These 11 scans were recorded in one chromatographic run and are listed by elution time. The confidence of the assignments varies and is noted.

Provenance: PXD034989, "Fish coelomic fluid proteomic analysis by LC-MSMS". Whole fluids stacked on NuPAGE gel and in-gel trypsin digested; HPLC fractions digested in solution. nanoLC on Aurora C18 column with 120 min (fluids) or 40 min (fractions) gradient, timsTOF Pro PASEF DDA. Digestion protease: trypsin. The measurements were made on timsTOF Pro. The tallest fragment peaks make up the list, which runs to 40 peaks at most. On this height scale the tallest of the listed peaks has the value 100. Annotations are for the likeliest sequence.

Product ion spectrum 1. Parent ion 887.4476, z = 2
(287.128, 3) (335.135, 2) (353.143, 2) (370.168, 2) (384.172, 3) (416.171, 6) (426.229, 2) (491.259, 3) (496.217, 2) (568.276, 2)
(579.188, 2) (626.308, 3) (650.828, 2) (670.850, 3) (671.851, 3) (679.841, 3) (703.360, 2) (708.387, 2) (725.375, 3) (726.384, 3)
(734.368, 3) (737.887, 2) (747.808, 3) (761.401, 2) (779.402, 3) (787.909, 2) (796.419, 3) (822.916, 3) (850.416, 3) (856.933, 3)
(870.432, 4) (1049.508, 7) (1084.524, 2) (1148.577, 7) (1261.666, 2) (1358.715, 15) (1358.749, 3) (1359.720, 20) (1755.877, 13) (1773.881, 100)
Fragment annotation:
* 416.171 = b4
* 626.308 = b6
* 670.850 = y12-H2O^2
* 703.360 = y6-H2O
* 725.375 = b7
* 779.402 = b8-NH3
* 796.419 = b8
* 822.916 = y15^2
* 850.416 = y7
* 1049.508 = y9
* 1148.577 = y10
* 1261.666 = y11
* 1358.715 = y12
* 1359.720 = y12+i
* 1773.881 = precursor
Top hit: EATNPLVAQEEETSKK
Conf.: strong
Could also be: none
Modified residues: none
Formula: C74H124N20O30
Explained intensity: 71%
Stretches of unproven order: A2-N4, E10-K16

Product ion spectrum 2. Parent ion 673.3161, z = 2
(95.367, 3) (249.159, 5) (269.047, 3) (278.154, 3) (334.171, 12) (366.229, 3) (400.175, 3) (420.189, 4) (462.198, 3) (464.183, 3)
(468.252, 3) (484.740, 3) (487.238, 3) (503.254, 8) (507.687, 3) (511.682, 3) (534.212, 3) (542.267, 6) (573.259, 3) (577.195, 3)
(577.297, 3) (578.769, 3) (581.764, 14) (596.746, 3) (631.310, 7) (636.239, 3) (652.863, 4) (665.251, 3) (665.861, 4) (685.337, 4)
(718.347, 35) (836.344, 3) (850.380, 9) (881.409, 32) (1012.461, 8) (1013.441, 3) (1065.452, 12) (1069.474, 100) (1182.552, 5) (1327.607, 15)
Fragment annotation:
* 249.159 = a2
* 334.171 = b3
* 503.254 = y4
* 631.310 = y5
* 718.347 = y6
* 881.409 = y7
* 1012.461 = y8
* 1069.474 = y9
* 1182.552 = y10
Top hit: YIGMYSQQAER
Conf.: very strong
Could also be: none
Modified residues: none
Formula: C58H88N16O19S
Explained intensity: 61%
Stretches of unproven order: Q8-R11

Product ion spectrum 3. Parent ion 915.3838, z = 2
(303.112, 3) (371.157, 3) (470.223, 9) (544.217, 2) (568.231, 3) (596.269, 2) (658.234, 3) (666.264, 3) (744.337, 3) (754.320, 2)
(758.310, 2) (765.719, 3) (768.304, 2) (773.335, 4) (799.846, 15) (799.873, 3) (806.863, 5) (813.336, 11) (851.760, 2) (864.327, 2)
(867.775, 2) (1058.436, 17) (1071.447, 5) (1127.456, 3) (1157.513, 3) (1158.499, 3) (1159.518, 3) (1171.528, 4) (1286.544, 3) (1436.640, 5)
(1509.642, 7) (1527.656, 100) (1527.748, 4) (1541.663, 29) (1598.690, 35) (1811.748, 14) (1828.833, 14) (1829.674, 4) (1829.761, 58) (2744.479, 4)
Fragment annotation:
* 666.264 = y5
* 754.320 = b8-H2O
* 806.863 = y15^2
* 813.336 = y6
* 1058.436 = y9
* 1171.528 = y10
* 1541.663 = y14
* 1829.761 = precursor
Top hit: GC(+57.02)APGSELGSTFC(+57.02)AQC(+57.02)K
Conf.: strong
Could also be: none
Modified residues: carbamidomethylation on C2, carbamidomethylation on C13 and carbamidomethylation on C16
Formula: C73H116N22O27S3
Explained intensity: 32%
Stretches of unproven order: G1-C2, P4-E7, G9-T11, C13-K17

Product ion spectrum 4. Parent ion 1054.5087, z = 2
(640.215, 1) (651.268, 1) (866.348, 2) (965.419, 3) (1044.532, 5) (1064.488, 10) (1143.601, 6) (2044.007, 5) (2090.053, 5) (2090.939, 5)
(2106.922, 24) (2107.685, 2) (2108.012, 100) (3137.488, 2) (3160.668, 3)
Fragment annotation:
* 866.348 = b7
* 965.419 = b8
* 1044.532 = y9
* 1064.488 = b9
* 1143.601 = y10
* 2108.012 = precursor
Top hit: SPM(+15.99)FC(+57.02)VQVVPQQSTLENK
Conf.: weak
Could also be: none

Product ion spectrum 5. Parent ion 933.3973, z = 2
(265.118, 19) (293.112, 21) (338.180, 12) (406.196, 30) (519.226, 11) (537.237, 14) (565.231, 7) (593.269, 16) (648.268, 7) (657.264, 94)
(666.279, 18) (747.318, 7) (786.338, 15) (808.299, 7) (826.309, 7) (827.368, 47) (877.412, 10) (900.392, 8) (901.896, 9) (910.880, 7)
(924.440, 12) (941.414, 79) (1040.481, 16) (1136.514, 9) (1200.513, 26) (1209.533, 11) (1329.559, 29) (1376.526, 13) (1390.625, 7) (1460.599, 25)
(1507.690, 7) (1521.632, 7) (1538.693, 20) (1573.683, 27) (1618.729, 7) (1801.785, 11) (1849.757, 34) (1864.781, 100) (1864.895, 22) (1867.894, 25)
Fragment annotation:
* 265.118 = a2
* 293.112 = b2
* 338.180 = y2
* 406.196 = b3
* 519.226 = b4-H2O
* 537.237 = b4
* 593.269 = y5-CH4SO
* 648.268 = b5-H2O
* 657.264 = y5
* 666.279 = b5
* 808.299 = b6-H2O
* 826.309 = b6
* 827.368 = y7
* 877.412 = y8-CH4SO
* 941.414 = y8
* 1040.481 = y9
* 1136.514 = y10-CH4SO
* 1200.513 = y10
* 1209.533 = b10
* 1329.559 = y11
* 1460.599 = y12
* 1573.683 = y13
Top hit: EYLMEC(+57.02)VNGIGM(+15.99)DYR
Conf.: very strong
Could also be: none
Modified residues: carbamidomethylation on C6 and oxidation on M12
Formula: C78H120N20O27S3
Explained intensity: 63%
Stretches of unproven order: E1-Y2, G9-I10, G11-D13, Y14-R15

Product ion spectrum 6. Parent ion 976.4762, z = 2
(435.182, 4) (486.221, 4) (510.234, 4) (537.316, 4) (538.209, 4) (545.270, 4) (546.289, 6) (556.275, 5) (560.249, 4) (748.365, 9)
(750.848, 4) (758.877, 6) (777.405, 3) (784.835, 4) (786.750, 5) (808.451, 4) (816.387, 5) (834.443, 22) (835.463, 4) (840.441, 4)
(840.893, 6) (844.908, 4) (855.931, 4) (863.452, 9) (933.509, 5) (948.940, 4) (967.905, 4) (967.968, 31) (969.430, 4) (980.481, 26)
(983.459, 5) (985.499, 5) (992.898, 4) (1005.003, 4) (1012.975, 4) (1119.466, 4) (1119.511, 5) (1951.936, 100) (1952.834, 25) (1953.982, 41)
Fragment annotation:
* 545.270 = b5
* 834.443 = y7
* 840.893 = y14^2
* 933.509 = y8
* 967.968 = precursor-NH3^2
* 1951.936 = precursor
Top hit: LGTSWTEEDVPNSTLFR
Conf.: strong
Could also be: none
Modified residues: none
Formula: C86H130N22O30
Explained intensity: 42%
Stretches of unproven order: L1-T3, S4-W5, T6-D9, P11-R17

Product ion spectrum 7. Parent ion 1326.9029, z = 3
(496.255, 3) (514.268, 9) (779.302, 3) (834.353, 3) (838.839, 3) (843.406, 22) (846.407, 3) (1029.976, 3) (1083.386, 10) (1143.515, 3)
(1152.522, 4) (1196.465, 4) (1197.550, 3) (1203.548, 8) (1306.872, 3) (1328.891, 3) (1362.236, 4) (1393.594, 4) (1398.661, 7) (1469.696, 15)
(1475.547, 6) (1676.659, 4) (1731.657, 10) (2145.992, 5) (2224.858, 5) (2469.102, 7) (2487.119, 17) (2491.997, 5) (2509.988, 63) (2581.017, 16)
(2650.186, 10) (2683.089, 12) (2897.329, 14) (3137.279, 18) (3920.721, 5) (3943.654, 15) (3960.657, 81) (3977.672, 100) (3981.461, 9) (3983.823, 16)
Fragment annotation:
* 496.255 = b5-H2O
* 514.268 = b5
* 779.302 = y6
* 838.839 = y14^2
* 843.406 = b8
* 1083.386 = y9
* 1196.465 = y10
* 1398.661 = b13
* 1469.696 = b14
* 1676.659 = y14
* 2224.858 = y20
* 2487.119 = b25-H2O
* 2491.997 = y23-H2O
* 2509.988 = y23
* 2581.017 = y24
* 2650.186 = b26-H2O
Top hit: APPFTPTMPEEVTAPTSSDTSSATTYDLGC(+57.02)SC(+57.02)DNENK
Conf.: strong
Could also be: none
Modified residues: carbamidomethylation on C30 and carbamidomethylation on C32
Formula: C164H252N42O67S3
Explained intensity: 36%
Stretches of unproven order: A1-T5, P6-M8, P9-T13, P15-S17, S18-A23, T24-D27, G29-S31, C32-K37

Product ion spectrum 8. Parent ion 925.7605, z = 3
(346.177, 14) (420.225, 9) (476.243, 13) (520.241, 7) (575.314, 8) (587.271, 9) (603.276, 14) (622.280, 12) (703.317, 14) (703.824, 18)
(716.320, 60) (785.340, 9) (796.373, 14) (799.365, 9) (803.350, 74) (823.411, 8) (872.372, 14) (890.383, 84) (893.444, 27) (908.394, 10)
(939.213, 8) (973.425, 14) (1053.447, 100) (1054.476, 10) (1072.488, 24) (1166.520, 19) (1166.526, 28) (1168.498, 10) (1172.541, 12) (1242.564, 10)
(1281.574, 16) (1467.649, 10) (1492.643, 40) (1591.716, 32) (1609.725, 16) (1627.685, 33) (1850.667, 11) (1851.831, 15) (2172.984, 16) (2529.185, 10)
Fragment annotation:
* 603.276 = b5
* 716.320 = y6
* 785.340 = y7-H2O
* 803.350 = y7
* 872.372 = b8
* 890.383 = y8
* 973.425 = b9
* 1053.447 = y9
* 1054.476 = b10-H2O
* 1072.488 = b10
* 1166.526 = y10
* 1242.564 = b12-H2O
* 1492.643 = b14-H2O
* 1591.716 = b15-H2O
* 1609.725 = b15
* 2172.984 = y20
Top hit: ITWDSPDGTVTSYSVLYSSPEEGER
Conf.: strong
Could also be: none
Modified residues: none
Formula: C121H179N29O46
Explained intensity: 63%
Stretches of unproven order: I1-S5, P6-G8, T11-V15, P20-R25

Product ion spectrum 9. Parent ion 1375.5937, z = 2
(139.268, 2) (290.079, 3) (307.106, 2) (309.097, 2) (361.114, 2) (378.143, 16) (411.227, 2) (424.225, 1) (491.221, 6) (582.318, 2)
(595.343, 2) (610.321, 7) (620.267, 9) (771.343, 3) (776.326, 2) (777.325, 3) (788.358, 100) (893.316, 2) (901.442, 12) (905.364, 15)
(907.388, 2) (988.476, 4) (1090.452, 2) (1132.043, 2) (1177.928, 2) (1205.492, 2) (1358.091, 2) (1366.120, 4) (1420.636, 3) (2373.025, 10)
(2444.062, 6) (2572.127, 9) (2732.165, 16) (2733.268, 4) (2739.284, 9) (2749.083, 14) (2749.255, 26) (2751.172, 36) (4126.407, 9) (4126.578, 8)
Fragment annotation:
* 290.079 = y2-NH3
* 307.106 = y2
* 361.114 = y3-NH3
* 378.143 = y3
* 491.221 = y4
* 610.321 = int(PAEIAQ)
* 620.267 = y5
* 771.343 = y7-NH3
* 776.326 = b6
* 788.358 = y7
* 901.442 = y8
* 905.364 = b7
* 988.476 = y9
* 2373.025 = b21
* 2444.062 = b22
* 2572.127 = b23
Top hit: IPEC(+57.02)FEEPSDTLDDNSLPAEIAQC(+57.02)
Conf.: strong
Could also be: none
Modified residues: carbamidomethylation on C4 and carbamidomethylation on C24
Formula: C115H176N28O46S2
Explained intensity: 57%
Stretches of unproven order: I1-E6, P8-N15, P18-A19

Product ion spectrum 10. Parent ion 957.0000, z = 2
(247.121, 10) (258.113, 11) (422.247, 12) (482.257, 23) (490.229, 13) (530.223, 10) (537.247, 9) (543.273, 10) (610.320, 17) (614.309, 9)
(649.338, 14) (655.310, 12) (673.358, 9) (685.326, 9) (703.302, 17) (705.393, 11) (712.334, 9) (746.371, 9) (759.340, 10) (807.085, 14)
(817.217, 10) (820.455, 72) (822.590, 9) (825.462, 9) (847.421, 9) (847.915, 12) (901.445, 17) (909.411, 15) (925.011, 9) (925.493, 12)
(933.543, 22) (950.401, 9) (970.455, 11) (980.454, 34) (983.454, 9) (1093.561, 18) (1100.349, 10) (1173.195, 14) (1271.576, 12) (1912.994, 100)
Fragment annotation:
* 482.257 = y4
* 610.320 = y6
* 703.302 = b6-NH3
* 705.393 = y7-H2O
* 820.455 = y8
* 933.543 = y9
* 980.454 = b8
* 1093.561 = b9
* 1912.994 = precursor
Top hit: LAMQEFM(+15.99)ILPIGASTFK
Conf.: moderate
Could also be: LAM(+15.99)QEFMILPIGASTFK, very weak

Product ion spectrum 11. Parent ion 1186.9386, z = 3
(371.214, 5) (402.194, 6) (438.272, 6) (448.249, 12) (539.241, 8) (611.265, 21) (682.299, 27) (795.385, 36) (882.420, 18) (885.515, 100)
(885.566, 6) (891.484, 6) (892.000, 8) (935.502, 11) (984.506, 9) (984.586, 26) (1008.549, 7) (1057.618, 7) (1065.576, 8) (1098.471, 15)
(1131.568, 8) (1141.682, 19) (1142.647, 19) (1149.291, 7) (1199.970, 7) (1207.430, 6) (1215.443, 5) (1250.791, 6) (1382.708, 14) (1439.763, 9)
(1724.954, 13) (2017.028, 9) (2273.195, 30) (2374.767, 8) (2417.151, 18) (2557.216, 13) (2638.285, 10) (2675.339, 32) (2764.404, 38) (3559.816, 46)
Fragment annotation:
* 402.194 = int(QVSS)
* 438.272 = int(VPLQ)
* 448.249 = y4
* 611.265 = b5
* 682.299 = b6
* 795.385 = b7
* 882.420 = b8
* 885.515 = y8
* 891.484 = y18^2
* 984.586 = y9
* 1008.549 = y20^2
* 1098.471 = b10-H2O
* 1142.647 = y11
* 1382.708 = y28^2
* 1724.954 = y17
* 2273.195 = y23
* 2417.151 = b24
* 2557.216 = b26-H2O
* 2764.404 = y28
Top hit: (-17.03)-QELQEALSSM(+15.99)GLGSLFSGPDLSGISAVPLQVSSVR
Conf.: strong
Could also be: none
Modified residues: cyclisation to pyroglutamate on the N-terminus and oxidation on M10
Formula: C154H252N40O54S
Explained intensity: 65%
Stretches of unproven order: Q1-E5, S9-L12, G13-L15, F16-S17, P19-I24, S25-A26, P28-V31, S32-R35